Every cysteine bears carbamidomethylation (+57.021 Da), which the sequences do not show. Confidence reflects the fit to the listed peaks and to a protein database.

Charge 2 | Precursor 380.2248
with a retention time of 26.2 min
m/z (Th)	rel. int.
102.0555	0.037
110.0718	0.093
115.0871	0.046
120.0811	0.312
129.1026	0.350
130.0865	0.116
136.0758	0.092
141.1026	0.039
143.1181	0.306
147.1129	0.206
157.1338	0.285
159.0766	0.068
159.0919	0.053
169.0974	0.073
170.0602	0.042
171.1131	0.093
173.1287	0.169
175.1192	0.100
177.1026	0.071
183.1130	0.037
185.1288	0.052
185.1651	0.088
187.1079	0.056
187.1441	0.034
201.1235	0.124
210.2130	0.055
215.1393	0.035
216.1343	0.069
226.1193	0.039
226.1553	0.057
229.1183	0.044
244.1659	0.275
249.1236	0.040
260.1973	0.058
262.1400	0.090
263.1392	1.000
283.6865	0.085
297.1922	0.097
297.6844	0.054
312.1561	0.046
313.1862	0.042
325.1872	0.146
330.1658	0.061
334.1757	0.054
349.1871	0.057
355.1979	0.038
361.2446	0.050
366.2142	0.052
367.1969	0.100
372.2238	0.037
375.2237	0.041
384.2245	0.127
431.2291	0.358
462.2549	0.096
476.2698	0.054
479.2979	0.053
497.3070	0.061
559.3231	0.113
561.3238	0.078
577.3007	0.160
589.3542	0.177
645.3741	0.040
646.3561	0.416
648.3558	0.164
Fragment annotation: 263.1392 = y2 | 334.1757 = y3 | 431.2291 = y4 | 559.3231 = y5 | 646.3561 = y6 | 201.1235 = b2 | 497.3070 = b5 | 297.6844 = b6²⁺ | 183.1130 = b2-H2O | 479.2979 = b5-H2O | 173.1287 = a2 | 297.1922 = KPA internal | 313.1862 = SKP internal | 384.2245 = SKPA internal | 120.0811 = F immonium
Sequences that fit:
1) ISKPAPF	almost certain, 99%
PTMs: none
Elemental formula: C37H58N8O9
Mass error: +3.1 ppm
Bond coverage: 6 of 6
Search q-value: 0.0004
Protein match: thioredoxin-dependent peroxiredoxin (LOC116302337, A0A6P8IL11)
Neutral mass: 758.435 Da
Residues the ladder does not order: none

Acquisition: The sample was taken from Actinia fragacea. The sample: extract: SDT buffer protein extract, trypsin digest. Cleaved with trypsin. Fragmentation: HCD; instrument: Q Exactive HF.